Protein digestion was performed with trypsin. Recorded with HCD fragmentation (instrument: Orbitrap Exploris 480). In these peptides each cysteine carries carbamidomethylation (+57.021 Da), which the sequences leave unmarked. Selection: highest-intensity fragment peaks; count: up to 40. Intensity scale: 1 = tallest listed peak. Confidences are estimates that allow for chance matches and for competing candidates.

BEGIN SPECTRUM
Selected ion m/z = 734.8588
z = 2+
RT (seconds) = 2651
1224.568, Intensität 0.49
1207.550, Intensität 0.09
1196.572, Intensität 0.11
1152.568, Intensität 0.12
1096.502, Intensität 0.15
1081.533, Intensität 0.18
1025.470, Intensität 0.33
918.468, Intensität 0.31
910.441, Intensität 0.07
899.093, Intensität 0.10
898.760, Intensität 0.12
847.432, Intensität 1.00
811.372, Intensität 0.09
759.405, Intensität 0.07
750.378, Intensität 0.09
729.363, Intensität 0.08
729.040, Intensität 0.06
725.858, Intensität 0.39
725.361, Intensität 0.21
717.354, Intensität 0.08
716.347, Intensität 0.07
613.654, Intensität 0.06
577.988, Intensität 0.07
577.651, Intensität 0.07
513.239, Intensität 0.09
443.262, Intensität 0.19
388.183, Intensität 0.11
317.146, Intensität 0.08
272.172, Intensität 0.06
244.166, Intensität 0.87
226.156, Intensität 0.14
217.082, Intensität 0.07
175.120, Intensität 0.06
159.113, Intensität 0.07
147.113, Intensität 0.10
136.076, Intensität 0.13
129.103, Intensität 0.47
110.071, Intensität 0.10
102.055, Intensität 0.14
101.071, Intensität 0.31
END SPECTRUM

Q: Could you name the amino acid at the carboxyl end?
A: Lysine, K.

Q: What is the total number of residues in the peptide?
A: 13 residues.

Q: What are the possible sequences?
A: TSQAYAPPNYQTK (very high, 99%)

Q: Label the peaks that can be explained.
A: 847.432 y7, 129.103 y1-H2O, 725.858 precursor-H2O 2+, 101.071 Imm-Q, 918.468 y8, 1081.533 y9, 136.076 Imm-Y, 1152.568 y10, 388.183 b4, 147.113 y1, 750.378 y6, 317.146 b3

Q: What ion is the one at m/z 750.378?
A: At m/z 750.378: y6, corresponding to the last 6 residues (PNYQTK), charge 1+.

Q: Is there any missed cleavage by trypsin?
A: There are none.

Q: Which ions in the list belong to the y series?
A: y1, y6, y7, y8, y9 and y10.

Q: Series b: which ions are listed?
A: b3 and b4.